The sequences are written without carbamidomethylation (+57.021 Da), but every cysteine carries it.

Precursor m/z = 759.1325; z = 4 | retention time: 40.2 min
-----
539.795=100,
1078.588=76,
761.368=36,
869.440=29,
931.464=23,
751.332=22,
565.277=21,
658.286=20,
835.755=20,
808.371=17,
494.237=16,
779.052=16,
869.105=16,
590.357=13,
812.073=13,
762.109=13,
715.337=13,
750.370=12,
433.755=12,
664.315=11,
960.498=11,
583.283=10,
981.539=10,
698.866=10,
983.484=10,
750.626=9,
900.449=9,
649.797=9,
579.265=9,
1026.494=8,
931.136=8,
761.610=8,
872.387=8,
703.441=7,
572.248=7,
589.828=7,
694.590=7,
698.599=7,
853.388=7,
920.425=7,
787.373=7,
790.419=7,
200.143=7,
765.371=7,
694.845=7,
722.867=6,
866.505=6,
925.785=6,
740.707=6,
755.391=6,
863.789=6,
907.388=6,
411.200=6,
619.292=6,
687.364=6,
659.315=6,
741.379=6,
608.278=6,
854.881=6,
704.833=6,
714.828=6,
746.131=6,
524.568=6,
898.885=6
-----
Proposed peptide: ELWTAVNERDELGDDLVPDYITSVKR, 90%
Elemental formula: C133H209N35O46 | Monoisotopic mass: 3032.5091 Da | Matched intensity: 43% | Cleavages seen: 9 of 25 | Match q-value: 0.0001 | Neutral mass: 3032.501 Da
What each peak is: 411.20: b3-H2O | 433.76: y7^2 | 539.80: y9^2 | 583.28: b5-H2O | 590.36: y5 | 698.60: y24^4 | 703.44: y6 | 740.71: y19^3 | 866.51: y7 | 869.11: y23^3 | 869.44: y23^3+i | 872.39: b15^2 | 920.43: b16-NH3^2 | 931.14: y24^3 | 931.46: y24^3+i | 981.54: y8 | 1078.59: y9

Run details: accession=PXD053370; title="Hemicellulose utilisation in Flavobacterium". Organism of origin: Flavobacterium sp. F52. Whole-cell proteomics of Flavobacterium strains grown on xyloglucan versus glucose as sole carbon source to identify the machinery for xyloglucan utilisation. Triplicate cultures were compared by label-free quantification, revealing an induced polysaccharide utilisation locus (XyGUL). The sample: strain: DSM2064 (UW101); material: whole cells; medium: minimal A medium with xyloglucan. Cleavage enzyme: trypsin. Instrument for these spectra: Orbitrap Fusion.